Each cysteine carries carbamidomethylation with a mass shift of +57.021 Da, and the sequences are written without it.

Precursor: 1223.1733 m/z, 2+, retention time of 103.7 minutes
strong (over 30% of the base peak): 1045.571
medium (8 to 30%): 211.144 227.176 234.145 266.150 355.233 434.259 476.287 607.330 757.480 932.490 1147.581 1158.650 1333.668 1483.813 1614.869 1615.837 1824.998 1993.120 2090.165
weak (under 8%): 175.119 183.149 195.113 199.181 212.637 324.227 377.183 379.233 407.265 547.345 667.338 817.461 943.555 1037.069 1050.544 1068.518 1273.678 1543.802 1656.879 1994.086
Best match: LLQPPAPIMPLDTNWPLLTVSK via the M+1 peak, moderate, 75%; or LLQ[+0.9840]PPAPIMPLDTNWPLLTVSK, very low, 15%
The extra dalton could be deamidation or an isotope peak.
Source protein: Coatomer subunit alpha (COPA, P53621)
Peak assignments for the first candidate: {"183.149": "int. PI-CO", "195.113": "int. PP", "199.181": "a2", "211.144": "int. PI", "227.176": "b2", "234.145": "y2", "266.150": "int. PPA", "324.227": "int. PLL", "355.233": "b3", "379.233": "int. PAPI", "434.259": "y4", "476.287": "int. PPAPI", "547.345": "y5", "607.330": "int. PPAPIM", "757.480": "y7", "943.555": "y8", "1037.069": "y19-NH3++", "1045.571": "y19++", "1158.650": "y10", "1273.678": "y11", "1483.813": "y13", "1614.869": "y14", "1824.998": "y16", "1994.086": "b18-NH3"}

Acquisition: The sample under study is from Homo sapiens. Proteomic comparison of early stage (IA/IB) lung adenocarcinoma tumor tissue with matched adjacent non-malignant lung tissue from current or former smokers, 38 paired samples. Each sample was analysed in triplicate LC-MS/MS runs in randomized blocks; proteins were related to clinicopathological variables and survival. Sample details: material: lung tissue; clinical group: lung adenocarcinoma tumor; method: nanoLC-MS/MS, Q Exactive Plus, data-dependent, label-free. Proteins were subjected to digestion with trypsin. The experiment used HCD for fragmentation.